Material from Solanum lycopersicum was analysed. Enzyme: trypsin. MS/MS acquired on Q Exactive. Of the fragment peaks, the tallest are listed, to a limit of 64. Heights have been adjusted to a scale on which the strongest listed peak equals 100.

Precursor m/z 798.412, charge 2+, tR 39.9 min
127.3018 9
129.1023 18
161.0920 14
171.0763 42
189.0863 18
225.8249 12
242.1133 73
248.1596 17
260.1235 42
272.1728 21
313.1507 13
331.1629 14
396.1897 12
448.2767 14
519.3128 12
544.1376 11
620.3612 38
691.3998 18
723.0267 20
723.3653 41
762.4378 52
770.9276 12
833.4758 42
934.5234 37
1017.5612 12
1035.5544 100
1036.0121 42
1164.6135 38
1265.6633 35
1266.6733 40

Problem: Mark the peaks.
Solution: {"y2": 248.1596, "y4": 448.2767, "y5": 519.3128, "y6": 620.3612, "y7": 691.3998, "y8": 762.4378, "y9": 833.4758, "y10": 934.5234, "y11": 1035.5544, "y12": 1164.6135, "y13": 1265.6633, "b2": 189.0863, "b3": 260.1235, "b4": 331.1629, "y1-H2O": 129.1023, "y11-H2O": 1017.5612, "b2-H2O": 171.0763, "b3-H2O": 242.1133, "b4-H2O": 313.1507, "a2": 161.0920, "y13 13C": 1266.6733}

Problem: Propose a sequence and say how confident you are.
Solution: TSAATETTAAATATVTK (almost certain)